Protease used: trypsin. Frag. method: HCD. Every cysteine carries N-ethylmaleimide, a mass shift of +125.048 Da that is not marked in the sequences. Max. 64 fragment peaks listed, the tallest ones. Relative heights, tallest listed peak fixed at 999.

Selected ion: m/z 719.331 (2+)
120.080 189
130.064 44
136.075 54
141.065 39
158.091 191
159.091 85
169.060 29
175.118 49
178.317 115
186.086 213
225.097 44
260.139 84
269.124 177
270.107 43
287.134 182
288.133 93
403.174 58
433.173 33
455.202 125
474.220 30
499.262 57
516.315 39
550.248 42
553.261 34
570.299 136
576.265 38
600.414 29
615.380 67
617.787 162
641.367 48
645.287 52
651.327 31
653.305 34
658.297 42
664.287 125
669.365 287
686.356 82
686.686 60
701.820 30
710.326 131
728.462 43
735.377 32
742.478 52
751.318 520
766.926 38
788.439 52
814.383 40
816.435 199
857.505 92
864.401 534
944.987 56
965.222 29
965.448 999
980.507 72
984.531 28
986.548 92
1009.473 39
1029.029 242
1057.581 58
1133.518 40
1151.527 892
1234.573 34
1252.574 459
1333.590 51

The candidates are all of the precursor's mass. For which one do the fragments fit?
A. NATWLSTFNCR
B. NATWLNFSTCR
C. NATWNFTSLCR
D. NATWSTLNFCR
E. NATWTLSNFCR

Answer E: NATWTLSNFCR. The b and y ion matches total 9 for A, 8 for B, 8 for C, 10 for D and 12 for E.

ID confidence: 99%
Peak assignments:
965.448  y7
1151.527  y8
864.401  y6
751.318  y5
1252.574  y9
186.086  b2
158.091  a2
120.080  immonium F
287.134  b3
269.124  b3-H2O
617.787  y9-H2O²⁺
710.326  parent-H2O²⁺
664.287  y4
455.202  b4-H2O
288.133  int(TW)
159.091  immonium W
260.139  int(TW-CO)
403.174  y2
175.118  y1
270.107  b3-NH3
550.248  y3
1133.518  y8-H2O
576.265  y8²⁺
1234.573  y9-H2O
653.305  y10-H2O²⁺
474.220  y7-H2O²⁺
169.060  b2-NH3
Further peaks fit a co-eluting peptide: RINDAVFPACQGGPHNNTIAAVAVALK (4+), giving b4 499.262, b5 570.299, b6 669.365, y8 742.478, b7 816.435